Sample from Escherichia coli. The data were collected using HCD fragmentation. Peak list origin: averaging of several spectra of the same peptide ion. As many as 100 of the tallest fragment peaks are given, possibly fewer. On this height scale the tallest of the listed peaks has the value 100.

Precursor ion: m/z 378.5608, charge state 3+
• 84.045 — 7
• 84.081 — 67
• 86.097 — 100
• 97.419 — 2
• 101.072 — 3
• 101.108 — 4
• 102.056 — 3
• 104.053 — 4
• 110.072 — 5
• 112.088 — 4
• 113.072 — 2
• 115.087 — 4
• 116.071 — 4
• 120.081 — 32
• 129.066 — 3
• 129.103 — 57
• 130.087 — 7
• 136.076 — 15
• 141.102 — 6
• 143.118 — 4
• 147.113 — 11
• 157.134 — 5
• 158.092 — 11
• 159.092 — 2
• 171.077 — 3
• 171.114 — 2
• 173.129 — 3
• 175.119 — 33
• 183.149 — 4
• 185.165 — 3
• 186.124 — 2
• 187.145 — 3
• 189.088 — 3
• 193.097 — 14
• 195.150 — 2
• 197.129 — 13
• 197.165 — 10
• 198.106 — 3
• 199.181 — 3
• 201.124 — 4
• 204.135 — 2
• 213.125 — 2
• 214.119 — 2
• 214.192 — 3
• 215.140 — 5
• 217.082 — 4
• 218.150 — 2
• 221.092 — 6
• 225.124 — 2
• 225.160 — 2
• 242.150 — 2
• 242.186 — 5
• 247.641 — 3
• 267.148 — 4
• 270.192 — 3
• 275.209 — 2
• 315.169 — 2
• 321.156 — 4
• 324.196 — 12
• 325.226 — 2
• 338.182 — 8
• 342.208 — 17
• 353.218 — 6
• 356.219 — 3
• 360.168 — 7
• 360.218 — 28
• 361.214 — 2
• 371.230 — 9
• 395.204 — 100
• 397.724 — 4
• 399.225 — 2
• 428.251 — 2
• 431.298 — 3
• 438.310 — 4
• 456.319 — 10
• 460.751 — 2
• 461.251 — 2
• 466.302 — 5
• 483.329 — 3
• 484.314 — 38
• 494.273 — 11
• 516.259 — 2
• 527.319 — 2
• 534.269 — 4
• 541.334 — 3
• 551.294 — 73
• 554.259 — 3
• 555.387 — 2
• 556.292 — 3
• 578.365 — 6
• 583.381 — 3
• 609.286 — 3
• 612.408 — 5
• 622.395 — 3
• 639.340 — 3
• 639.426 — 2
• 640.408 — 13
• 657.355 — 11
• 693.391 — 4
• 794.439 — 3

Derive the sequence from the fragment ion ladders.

With m/z 378.5608 and charge 3+, the precursor has a neutral mass of 1132.661 Da.

y series, C-terminal end first, starting from the mass of water plus a proton (19.018):
y1 175.119: +156.101 = R
y2 338.182: +163.063 = Y
y3 395.204: +57.022 = G
y4 494.273: +99.069 = V
y5 551.294: +57.021 = G
Subtracting the last y ion from MH+: 582.37 = an unread stretch

b-ion series, N-terminus onward, starting at 1.007 (a proton):
b2 242.186: +241.179 = possibly K + L/I (order not shown)
b3 371.230: +129.044 = maybe E
b4 484.314: +113.084 = L/I
b5 583.381: +99.067 = V
b6 640.408: +57.027 = G

These singly charged ions give only part of the sequence: [241.179 Da][129.044 Da]LVGVGYR. Mass does not tell L from I, so L stands for either.

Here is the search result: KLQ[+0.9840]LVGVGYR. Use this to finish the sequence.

KL weighs 241.179, for the gap of 241.179.
Q[+0.9840] weighs 129.043, for the gap of 129.044.
Peptide mass: 1132.660 Da (calculated).

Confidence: confident
Annotation: 84.081 is immonium K-NH3; 86.097 is immonium L/I; 101.108 is a1; 112.088 is immonium R-NH3; 136.076 is immonium Y; 158.092 is y1-NH3; 175.119 is y1; 193.097 is int(GY-CO); 198.106 is y3++; 214.119 is int(GVG); 214.192 is a2; 221.092 is int(GY); 225.160 is b2-NH3; 242.186 is b2; 247.641 is y4++; 321.156 is y2-NH3; 338.182 is y2; 342.208 is int(Q[+0.9840]LV); 353.218 is b3-H2O; 356.219 is int(LQ[+0.9840]L); 371.230 is b3; 395.204 is y3; 399.225 is int(Q[+0.9840]LVG); 456.319 is a4; 466.302 is b4-H2O; 484.314 is b4; 494.273 is y4; 534.269 is y5-NH3; 551.294 is y5; 555.387 is a5; 583.381 is b5; 612.408 is a6; 622.395 is b6-H2O; 640.408 is b6